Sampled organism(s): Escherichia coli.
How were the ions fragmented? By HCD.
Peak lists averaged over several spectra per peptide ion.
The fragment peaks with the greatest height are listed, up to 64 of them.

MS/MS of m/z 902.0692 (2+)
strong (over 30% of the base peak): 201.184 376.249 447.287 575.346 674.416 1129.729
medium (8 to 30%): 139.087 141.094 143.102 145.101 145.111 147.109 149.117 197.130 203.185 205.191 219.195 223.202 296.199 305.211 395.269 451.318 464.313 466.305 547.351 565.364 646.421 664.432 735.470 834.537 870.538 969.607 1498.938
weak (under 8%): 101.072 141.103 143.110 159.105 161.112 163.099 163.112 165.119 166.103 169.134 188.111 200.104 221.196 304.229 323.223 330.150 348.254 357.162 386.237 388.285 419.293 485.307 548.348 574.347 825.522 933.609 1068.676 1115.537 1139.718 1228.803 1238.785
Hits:
#1 [iTRAQ8plex]-AAQVPVVVAVNK[iTRAQ8plex] | 99%
Modified residues: an iTRAQ 8-plex tag on the N-terminus and an iTRAQ 8-plex tag on K12
Molecular formula: C68[13C]14H143N21[15N]2O21
Calculated monoisotopic mass: 1802.1239 Da
Explained intensity: 64%
Cleavages seen: 10 of 11
Source protein: Translation initiation factor IF-2 (infB, P0A705)
Location: 488-499
Taxon: Escherichia coli
Fragment assignments: 575.35 b3+, 674.42 b4+, 376.25 b1+, 447.29 b2+, 1129.73 y8+, 565.36 y2+, 451.32 y1+, 305.21 intact tag, 646.42 y3-H2O+, 296.20 int. VPV, 547.35 a3+, 735.47 y4+, 197.13 int. VP, 870.54 b6+, 466.31 int. PVVVA, 664.43 y3+, 969.61 b7+, 395.27 int. VPVV, 834.54 y5+, 1068.68 b8+, 419.29 a2+, 169.13 int. VP-CO, 348.25 a1+, 548.35 a3+ iso1, 933.61 y6+, 1228.80 y9+, 1139.72 b9+, 1238.79 b10+, 101.07 imm(Q), 200.10 int. AQ